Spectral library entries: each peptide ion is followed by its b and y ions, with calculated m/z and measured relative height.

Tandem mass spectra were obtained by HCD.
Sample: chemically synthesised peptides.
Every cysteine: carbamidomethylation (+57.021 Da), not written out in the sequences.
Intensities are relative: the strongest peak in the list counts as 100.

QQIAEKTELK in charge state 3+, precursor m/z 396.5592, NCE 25
147.113	13	y1
245.647	2	y4(2+)
257.124	3	b2
260.197	27	y2
309.695	10	y5(2+)
349.695	1	b6(2+)
370.208	2	b3
374.216	9	y6(2+)
389.239	4	y3
409.735	100	y7(2+)
441.246	1	b4
464.740	1	b8(2+)
466.277	39	y8(2+)
490.287	22	y4
521.282	7	b9(2+)
530.306	2	y9(2+)
570.288	1	b5
618.382	13	y5
747.425	7	y6
818.462	7	y7
931.546	1	y8

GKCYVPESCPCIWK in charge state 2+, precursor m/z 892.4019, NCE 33
147.113	2	y1
186.124	13	b2
333.192	9	y2
346.154	15	b3
446.276	3	y3
509.218	15	b4
588.762	3	y9(2+)
606.307	1	y4
608.286	19	b5
638.297	1	y10(2+)
703.360	27	y5
705.339	1	b6
834.381	1	b7
863.390	4	y6
921.413	1	b8
950.422	11	y7
1079.465	3	y8
1081.444	1	b9
1176.518	100	y9
1275.586	11	y10
1438.649	7	y11
1451.612	1	b12
1598.680	3	y12

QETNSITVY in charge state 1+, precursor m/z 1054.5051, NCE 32
182.081	5	y1
258.108	100	b2
281.150	8	y2
359.156	57	b3
473.199	21	b4
560.231	37	b5
673.315	8	b6
774.363	4	b7
873.431	3	b8

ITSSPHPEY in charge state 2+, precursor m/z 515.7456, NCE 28
182.081	3	y1
215.139	46	b2
302.171	1	b3
311.124	1	y2
321.648	1	y5(2+)
389.203	1	b4
408.177	20	y3
408.680	1	y7(2+)
425.209	1	b8(2+)
459.204	3	y8(2+)
545.235	6	y4
623.315	2	b6
642.288	25	y5
720.367	1	b7
729.320	10	y6
816.352	100	y7
849.410	1	b8
917.400	63	y8

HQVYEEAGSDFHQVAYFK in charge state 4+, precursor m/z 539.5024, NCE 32
147.113	48	y1
266.125	45	b2
294.181	38	y2
329.153	4	b5(2+)
347.184	35	y8(3+)
365.193	92	b3
414.536	4	y10(3+)
446.737	13	y7(2+)
457.245	17	y3
520.272	26	y8(2+)
528.257	73	b4
577.785	23	y9(2+)
621.301	25	y10(2+)
627.350	15	y5
649.812	100	y11(2+)
657.299	67	b5
685.330	60	y12(2+)
749.852	17	y13(2+)
755.409	18	y6
786.342	52	b6
892.468	17	y7
1039.536	4	y8

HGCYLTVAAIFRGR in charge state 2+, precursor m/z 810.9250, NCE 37
175.119	44	y1
195.088	100	b2
355.118	30	b3
518.182	28	b4
535.310	16	y4
631.266	25	b5
742.396	16	y13(2+)
790.468	18	y7
889.537	17	y8
990.584	19	y9
1266.732	17	y11

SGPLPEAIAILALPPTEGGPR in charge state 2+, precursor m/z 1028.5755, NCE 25
242.114	5	b3
355.198	3	b4
386.215	2	y4
581.293	2	b6
652.330	5	b7
713.358	2	y7
765.414	10	b8
810.410	100	y8
836.451	10	b9
851.480	5	y17(2+)
923.495	19	y9
949.535	14	b10
994.532	22	y10
1062.619	12	b11
1107.616	19	y11
1133.656	16	b12
1220.700	8	y12
1246.741	20	b13
1291.737	13	y13
1404.821	4	y14
1475.858	2	y15
1701.953	4	y17

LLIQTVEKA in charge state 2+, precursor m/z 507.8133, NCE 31
218.150	25	y2
227.175	84	b2
338.187	3	y6(2+)
340.259	5	b3
347.193	19	y3
394.729	8	y7(2+)
446.261	11	y4
468.318	2	b4
547.309	46	y5
675.367	41	y6
788.451	100	y7
901.535	26	y8